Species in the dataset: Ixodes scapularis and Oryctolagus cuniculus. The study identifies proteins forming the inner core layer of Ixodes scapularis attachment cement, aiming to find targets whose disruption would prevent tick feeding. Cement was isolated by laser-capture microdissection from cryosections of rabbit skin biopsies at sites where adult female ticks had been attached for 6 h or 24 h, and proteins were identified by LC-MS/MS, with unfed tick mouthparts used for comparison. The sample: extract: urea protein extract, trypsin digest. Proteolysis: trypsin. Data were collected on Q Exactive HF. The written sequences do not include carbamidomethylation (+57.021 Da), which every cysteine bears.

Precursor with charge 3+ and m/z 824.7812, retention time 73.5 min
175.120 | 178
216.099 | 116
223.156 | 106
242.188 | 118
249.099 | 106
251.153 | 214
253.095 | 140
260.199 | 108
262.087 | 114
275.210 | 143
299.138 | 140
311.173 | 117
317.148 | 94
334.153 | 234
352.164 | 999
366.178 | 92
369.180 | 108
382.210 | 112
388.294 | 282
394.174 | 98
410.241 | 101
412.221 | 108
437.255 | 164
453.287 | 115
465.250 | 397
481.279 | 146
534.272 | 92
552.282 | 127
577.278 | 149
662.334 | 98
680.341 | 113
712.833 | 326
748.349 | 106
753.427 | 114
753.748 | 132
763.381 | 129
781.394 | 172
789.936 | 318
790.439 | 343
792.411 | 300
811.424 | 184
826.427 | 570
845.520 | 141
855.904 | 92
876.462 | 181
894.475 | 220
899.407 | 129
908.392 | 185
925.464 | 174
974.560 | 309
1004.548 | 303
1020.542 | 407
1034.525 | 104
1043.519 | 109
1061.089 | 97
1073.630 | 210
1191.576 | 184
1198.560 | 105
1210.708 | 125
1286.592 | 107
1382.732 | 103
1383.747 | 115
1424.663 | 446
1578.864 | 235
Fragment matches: 216.099 -> internal SQ, 223.156 -> internal HL-28, 242.188 -> internal LK, 251.153 -> internal HL, 253.095 -> internal DH, 275.210 -> y2, 299.138 -> internal SQT-18, 317.148 -> internal SQT, 334.153 -> b3-18, 352.164 -> b3, 366.178 -> internal DHL, 369.180 -> internal PVGD, 388.294 -> y3, 437.255 -> a4, 465.250 -> b4, 534.272 -> b5-18, 552.282 -> b5, 662.334 -> b6-18, 680.341 -> b6, 763.381 -> b7-18, 781.394 -> b7, 789.936 -> y14^2, 790.439 -> y14^2 iso1, 845.520 -> y7, 876.462 -> b8-18, 894.475 -> b8, 974.560 -> y8, 1004.548 -> y18^2, 1061.089 -> y19^2, 1073.630 -> y9, 1382.732 -> y12, 1383.747 -> y12 iso1, 1578.864 -> y14
Ranked matches:
- VDHLSQTLPVGDHVETLQDLKK - 99%
Elemental formula: C108H178N30O36 | Precursor error: +8.0 ppm | Backbone bonds with an ion: 12 of 21 | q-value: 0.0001 | Protein: Hemelipoglycoprotein, putative (IscW_ISCW021709, B7Q406) | Location: 281-302 | Observed mass: 2471.322 Da